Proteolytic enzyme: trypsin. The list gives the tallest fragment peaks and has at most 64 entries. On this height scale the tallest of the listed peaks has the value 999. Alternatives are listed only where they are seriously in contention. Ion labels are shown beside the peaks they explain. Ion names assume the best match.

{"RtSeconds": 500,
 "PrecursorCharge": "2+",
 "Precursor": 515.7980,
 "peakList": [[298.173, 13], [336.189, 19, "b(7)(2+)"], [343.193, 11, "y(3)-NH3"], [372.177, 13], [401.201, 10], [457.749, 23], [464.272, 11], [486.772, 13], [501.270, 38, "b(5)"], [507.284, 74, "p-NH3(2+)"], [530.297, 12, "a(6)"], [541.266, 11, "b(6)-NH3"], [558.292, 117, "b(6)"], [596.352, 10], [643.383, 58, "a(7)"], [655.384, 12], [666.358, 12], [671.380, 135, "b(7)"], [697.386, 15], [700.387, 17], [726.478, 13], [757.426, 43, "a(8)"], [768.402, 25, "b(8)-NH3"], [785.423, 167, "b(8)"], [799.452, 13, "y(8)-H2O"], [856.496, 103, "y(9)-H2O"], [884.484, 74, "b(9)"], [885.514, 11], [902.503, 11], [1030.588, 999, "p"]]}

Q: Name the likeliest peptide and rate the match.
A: RGLSSGLNVK
Match confidence: confident, 99%

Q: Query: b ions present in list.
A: b5, b6, b7, b8 and b9.

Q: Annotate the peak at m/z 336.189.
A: m/z 336.189 = b(7)(2+); the first 7 residues (RGLSSGL), charge 2+.

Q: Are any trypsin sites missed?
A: Yes: after R1 (1 in all).